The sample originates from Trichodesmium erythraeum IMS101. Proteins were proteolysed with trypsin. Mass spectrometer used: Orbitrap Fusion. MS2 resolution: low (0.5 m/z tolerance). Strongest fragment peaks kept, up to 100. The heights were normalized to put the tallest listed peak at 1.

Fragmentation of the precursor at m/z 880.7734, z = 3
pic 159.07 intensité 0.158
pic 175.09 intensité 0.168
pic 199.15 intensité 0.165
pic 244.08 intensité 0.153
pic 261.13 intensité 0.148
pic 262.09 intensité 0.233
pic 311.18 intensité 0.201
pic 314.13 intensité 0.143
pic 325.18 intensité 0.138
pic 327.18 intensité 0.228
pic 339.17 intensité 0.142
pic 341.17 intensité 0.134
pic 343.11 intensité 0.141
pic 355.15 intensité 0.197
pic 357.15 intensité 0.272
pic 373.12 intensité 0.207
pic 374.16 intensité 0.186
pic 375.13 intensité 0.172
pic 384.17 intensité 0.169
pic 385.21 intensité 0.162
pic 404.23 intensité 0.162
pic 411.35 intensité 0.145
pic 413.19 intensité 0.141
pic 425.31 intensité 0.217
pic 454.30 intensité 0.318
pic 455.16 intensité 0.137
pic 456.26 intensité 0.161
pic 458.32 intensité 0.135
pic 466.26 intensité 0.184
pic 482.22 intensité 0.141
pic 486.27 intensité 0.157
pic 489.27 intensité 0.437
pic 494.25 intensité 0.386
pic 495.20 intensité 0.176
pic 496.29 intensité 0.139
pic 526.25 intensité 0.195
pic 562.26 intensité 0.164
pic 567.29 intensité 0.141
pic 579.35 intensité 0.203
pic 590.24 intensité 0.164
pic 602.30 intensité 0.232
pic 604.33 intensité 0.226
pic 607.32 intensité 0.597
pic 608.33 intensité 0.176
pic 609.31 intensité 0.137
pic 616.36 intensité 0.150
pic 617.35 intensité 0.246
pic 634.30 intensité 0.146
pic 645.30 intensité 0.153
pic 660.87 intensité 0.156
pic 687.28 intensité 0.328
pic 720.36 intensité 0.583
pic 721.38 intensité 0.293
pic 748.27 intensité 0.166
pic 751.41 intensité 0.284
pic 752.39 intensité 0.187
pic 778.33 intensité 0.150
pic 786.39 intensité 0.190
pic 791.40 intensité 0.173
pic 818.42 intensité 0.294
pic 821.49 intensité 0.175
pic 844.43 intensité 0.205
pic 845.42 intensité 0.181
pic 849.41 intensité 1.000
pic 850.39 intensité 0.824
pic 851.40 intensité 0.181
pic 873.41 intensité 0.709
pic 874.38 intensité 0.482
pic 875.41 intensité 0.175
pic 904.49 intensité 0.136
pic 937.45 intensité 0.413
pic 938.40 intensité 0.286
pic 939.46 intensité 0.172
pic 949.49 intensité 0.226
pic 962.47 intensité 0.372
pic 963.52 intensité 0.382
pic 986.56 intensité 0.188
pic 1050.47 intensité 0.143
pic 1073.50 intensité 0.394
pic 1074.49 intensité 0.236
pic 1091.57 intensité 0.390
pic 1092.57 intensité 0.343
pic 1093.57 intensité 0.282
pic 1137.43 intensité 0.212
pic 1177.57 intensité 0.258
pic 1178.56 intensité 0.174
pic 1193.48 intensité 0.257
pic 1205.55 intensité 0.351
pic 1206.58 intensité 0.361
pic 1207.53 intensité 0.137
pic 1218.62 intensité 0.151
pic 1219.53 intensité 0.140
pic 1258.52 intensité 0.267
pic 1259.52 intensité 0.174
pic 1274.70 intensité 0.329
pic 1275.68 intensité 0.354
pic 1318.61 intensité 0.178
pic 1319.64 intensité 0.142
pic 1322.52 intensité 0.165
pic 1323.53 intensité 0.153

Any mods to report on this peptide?
Yes. On the peptide: acetylation on the N-terminus and oxidation on M17.

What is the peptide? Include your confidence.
{"(ac)-VTNHLLEIENLGQSIWM(ox)DNLSR": "99%"}

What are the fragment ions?
Imm-W 159.07, y1+ 175.09, y2+ 262.09, b3-H2O+ 339.17, b3+ 357.15, b7++ 425.31, a4+ 466.26, y4+ 489.27, b4+ 494.25, a5+ 579.35, b5-NH3+ 590.24, y5+ 604.33, b5+ 607.32, b5+ isotope 608.33, b6+ 720.36, b6+ isotope 721.38, y6+ 751.41, a7+ 821.49, b7+ 849.41, y7+ 937.45, y7+ isotope 938.40, b8+ 962.47, y8+ 1050.47, b9+ 1091.57, b9+ isotope 1092.57, y9+ 1137.43, a10+ 1177.57, b10+ 1205.55, b11+ 1318.61, b11+ isotope 1319.64, y11+ 1322.52, y11+ isotope 1323.53

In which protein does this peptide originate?
Transaldolase (tal, Q118F4), residues 2 to 23.

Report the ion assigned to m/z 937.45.
m/z 937.45, ion y7+, the last 7 residues (WMDNLSR), charge 1+.

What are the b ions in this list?
b3, b4, b5, b6, b7, b8, b9, b10 and b11.

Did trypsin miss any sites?
No site was missed.